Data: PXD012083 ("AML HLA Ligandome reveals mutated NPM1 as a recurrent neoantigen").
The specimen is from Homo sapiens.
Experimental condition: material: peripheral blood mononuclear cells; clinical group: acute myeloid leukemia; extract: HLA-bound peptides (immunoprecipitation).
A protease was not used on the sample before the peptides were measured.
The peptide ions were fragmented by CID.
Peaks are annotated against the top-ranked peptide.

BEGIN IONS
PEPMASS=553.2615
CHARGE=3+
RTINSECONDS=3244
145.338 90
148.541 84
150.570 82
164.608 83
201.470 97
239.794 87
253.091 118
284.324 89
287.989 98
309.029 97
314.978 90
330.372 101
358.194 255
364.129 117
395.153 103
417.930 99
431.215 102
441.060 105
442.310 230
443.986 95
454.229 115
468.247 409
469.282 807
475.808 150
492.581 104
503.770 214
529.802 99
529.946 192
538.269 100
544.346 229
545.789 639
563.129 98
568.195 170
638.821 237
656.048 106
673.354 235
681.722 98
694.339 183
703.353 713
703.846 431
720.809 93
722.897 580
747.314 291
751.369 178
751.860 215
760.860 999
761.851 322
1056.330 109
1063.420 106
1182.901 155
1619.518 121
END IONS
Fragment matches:
545.789 y9^2
638.821 y11^2 +AD
760.860 y13^2 +DE
253.091 b2 +HD
568.195 b5 +EAD
673.354 y5-18
694.339 y12-18^2
469.282 ALQR internal
Possible identities:
1. HDEADQSALQRMTR	90%
Molecular formula: C65H108N24O25S
Monoisotopic mass: 1656.7638 Da
Error: -0.7 ppm
Matched intensity: 32%
Bond coverage: 4 of 13
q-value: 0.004
From protein: General transcription factor 3C polypeptide 1 (GTF3C1, Q12789)
Protein's organism: Homo sapiens
Residues the ladder does not order: A4-D5, Q6-R14